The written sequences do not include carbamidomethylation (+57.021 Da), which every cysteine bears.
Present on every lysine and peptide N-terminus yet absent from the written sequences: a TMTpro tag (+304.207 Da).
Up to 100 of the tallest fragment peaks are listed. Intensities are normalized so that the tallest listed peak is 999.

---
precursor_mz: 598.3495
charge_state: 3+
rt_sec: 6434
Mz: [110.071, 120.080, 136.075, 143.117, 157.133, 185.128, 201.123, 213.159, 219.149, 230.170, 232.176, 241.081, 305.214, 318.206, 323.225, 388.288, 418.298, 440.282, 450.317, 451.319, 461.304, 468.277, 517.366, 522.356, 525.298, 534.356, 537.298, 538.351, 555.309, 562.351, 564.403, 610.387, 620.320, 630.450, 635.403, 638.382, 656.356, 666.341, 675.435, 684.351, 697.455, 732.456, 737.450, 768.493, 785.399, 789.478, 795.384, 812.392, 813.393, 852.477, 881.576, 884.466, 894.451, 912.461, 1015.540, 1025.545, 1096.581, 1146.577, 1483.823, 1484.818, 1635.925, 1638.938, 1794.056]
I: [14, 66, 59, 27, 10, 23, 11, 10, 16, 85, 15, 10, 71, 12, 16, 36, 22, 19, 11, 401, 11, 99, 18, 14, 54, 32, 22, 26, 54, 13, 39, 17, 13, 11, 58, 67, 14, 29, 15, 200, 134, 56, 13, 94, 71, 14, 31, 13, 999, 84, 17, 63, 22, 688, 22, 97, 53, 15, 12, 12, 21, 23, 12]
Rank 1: YSEEVLAVFK 0.99
Molecular formula: C72[13C]14H135N13[15N]4O23; Mass error: -0.1 ppm; Explained intensity: 78%; Backbone bonds with an ion: 8 of 9; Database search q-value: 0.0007; Protein: THO complex subunit 1 (Thoc1, Q8R3N6); Protein positions: 263-272; Neutral mass: 1792.027 Da
Peak assignments: 120.080 imm(F) | 136.075 imm(Y) | 157.133 LA-CO internal | 185.128 LA internal | 213.159 VL internal | 305.214 tag ion | 440.282 a1 | 451.319 y1 | 468.277 b1 | 537.298 b2-H2O | 555.309 b2 | 656.356 a3 | 666.341 b3-H2O | 684.351 b3 | 697.455 y3 | 768.493 y4 | 785.399 a4 | 795.384 b4-H2O | 813.393 b4 | 881.576 y5 | 884.466 a5 | 894.451 b5-H2O | 912.461 b5 | 1025.545 b6 | 1096.581 b7

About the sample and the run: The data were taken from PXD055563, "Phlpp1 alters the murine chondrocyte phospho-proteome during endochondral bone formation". Species of origin: Mus musculus. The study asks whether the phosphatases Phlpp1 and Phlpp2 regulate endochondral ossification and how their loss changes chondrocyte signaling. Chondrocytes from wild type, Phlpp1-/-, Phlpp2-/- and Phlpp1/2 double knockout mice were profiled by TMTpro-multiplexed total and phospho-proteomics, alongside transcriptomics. Sample details: material: chondrocytes; extract: total protein (unenriched); fraction: 09. Digestion: trypsin. Instrument | Orbitrap Fusion Lumos.